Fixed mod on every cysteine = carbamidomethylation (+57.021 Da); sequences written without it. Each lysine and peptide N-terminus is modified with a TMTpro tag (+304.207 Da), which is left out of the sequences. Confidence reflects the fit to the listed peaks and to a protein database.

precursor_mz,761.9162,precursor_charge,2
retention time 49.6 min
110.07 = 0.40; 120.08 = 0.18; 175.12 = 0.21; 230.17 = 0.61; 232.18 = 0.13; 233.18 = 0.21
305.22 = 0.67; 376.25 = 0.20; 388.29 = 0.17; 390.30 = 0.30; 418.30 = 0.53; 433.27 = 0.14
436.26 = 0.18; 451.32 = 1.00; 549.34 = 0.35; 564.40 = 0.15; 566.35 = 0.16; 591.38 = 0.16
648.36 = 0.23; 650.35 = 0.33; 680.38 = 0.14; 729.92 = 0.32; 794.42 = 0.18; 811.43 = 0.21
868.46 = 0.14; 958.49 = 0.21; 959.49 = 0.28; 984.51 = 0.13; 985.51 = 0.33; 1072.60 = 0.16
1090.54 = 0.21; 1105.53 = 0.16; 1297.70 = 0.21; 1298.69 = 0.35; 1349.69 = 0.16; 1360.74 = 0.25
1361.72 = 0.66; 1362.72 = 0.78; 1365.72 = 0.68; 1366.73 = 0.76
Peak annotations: y1+ (451.32), y2+ (566.35), y6+ (1105.53), b1+ (418.30), b2+ (549.34), b3+ (680.38), b4+ (794.42), a1+ (390.30), cleaved tag (305.22)
Proposed peptide: IMMNYDK
Confidence: high, 99%
PTMs: only the fixed ones | Formula: C55[13C]14H113N11[15N]4O18S2 | Calculated mass: 1521.8181 Da | Precursor mass error: -0.1 ppm | Share of listed intensity explained: 28% | Bonds covered: 6 of 6 | Neutral mass: 1521.818 Da | Order taken from the database: none

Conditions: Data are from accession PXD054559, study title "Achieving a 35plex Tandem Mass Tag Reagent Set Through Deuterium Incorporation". Species sampled: Homo sapiens. Recorded for this sample: material: cells. The peptides come from proteins digested with trypsin. Frag. method: HCD.